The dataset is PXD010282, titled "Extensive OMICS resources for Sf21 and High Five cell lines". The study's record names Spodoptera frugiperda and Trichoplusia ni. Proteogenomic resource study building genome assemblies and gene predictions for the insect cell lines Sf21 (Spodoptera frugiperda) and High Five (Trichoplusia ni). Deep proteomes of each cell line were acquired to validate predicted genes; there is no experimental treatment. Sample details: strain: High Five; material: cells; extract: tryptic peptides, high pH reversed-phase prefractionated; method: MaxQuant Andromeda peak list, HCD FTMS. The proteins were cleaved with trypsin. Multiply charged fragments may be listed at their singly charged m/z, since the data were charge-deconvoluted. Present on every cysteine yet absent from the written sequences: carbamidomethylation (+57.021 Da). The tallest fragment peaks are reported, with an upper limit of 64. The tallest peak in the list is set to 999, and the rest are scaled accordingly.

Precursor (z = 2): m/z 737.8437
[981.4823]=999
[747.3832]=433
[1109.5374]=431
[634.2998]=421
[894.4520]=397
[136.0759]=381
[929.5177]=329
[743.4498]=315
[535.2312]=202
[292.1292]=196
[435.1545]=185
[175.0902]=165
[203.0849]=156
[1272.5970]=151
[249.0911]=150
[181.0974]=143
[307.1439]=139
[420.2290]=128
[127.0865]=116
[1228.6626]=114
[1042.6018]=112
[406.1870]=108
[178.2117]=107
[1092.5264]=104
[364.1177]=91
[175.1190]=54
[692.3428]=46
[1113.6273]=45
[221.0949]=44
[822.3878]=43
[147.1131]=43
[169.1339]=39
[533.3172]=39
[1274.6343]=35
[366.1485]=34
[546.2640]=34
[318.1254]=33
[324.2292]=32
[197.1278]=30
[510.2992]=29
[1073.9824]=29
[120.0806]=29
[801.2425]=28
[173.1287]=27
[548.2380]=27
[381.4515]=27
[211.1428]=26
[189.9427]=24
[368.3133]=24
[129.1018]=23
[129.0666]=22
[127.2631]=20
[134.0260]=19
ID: AMYQSFIVEACR
Confidence: 0.99
Could also be: n/a
Modified residues: only the fixed ones
Mass error: -1.1 ppm
Intensity explained: 61%
From protein: NADPH--cytochrome P450 reductase (LOC113507001, A0A7E5WXT0)
Residues: 425-436
Measured neutral mass: 1473.673 Da
Stretches of unproven order: A1-M2, A10-C11
Annotation: 120.0806 F immonium; 136.0759 Y immonium; 175.0902 a2; 175.1190 y1; 203.0849 b2; 292.1292 internal YQ; 318.1254 y2-NH3; 366.1485 b3; 406.1870 y3; 535.2312 y4; 546.2640 y9-H2O++; 634.2998 y5; 747.3832 y6; 894.4520 y7; 981.4823 y8; 1109.5374 y9; 1272.5970 y10